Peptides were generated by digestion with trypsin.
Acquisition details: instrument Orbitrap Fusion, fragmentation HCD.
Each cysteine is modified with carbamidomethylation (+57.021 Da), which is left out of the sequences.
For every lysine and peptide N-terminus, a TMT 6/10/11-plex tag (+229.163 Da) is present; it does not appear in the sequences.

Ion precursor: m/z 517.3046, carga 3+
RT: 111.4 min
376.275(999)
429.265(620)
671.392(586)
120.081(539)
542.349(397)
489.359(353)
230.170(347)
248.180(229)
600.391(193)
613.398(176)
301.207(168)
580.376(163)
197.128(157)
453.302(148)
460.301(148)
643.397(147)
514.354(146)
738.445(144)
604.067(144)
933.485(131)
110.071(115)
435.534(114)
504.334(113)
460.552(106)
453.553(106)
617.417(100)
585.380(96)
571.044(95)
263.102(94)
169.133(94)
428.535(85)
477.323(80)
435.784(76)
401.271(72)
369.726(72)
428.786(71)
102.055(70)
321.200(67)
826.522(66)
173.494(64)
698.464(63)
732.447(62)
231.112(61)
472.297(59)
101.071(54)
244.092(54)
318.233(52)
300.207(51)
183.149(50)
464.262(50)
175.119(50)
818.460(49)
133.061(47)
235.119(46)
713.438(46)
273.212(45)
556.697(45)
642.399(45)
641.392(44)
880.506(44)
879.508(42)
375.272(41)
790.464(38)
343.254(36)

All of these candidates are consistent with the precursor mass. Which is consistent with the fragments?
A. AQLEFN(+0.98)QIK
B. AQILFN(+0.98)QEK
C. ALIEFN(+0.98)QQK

A, namely AQLEFN(+0.98)QIK. Per candidate, the matched b and y ions number 11 for A, 4 for B and 3 for C.

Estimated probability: 99%
Marked peaks:
y1+ 376.275
y2+ 489.359
y3+ 617.417
y4+ 732.447
y5+ 879.508
b1+ 301.207
b2+ 429.265
b3+ 542.349
b4+ 671.392
b5+ 818.460
b6+ 933.485
y3-NH3+ 600.391
a1+ 273.212
a2+ 401.271
a3+ 514.354
a4+ 643.397
a5+ 790.464
int N(+0.98)Q 244.092
int FN(+0.98) 263.102
imm(Q) 101.071
imm(E) 102.055
imm(F) 120.081
whole tag 230.170
y5+ 13C 880.506